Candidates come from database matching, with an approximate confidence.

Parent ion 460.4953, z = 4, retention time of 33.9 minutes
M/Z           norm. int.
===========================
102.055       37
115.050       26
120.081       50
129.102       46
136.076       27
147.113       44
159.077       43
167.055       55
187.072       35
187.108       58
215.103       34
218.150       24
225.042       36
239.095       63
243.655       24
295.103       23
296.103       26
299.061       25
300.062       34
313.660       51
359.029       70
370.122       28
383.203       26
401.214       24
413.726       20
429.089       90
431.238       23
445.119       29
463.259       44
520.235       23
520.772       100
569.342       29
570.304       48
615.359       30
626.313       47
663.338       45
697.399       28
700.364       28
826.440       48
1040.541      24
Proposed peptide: RASKAGEVDVEQHTLAK
Estimated confidence: probable
PTMs: none
Molecular formula: C77H131N25O27
Precursor mass error: -6.8 ppm
Bonds covered: 9 of 16
Protein match: G2/mitotic-specific cyclin-B2 (CCNB2, O95067)
Protein positions: 272-288
Protein's organism: Homo sapiens
Peak assignments: y1 (147.113); y2 (218.150); y5 (569.342); y6 (697.399); y7 (826.440); y7^2 (413.726); y8^2 (463.259); y9 (1040.541); y9^2 (520.772); y10^2 (570.304); y12^2 (663.338); y1-H2O (129.102); y11-NH3^2 (626.313); Imm-E (102.055)

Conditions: This sample is of Homo sapiens origin. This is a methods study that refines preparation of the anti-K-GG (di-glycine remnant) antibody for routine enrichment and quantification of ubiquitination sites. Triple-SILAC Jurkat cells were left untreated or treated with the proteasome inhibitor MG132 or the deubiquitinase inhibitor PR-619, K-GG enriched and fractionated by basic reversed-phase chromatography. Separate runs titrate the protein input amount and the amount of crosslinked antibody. Experimental condition: strain: Jurkat; extract: K-GG peptide immunoprecipitation; method: SILAC triple labelling (light/medium/heavy), basic reversed-phase fractionation; fraction: basic reversed-phase fraction 4. The protease here was trypsin. The fragmentation method was HCD.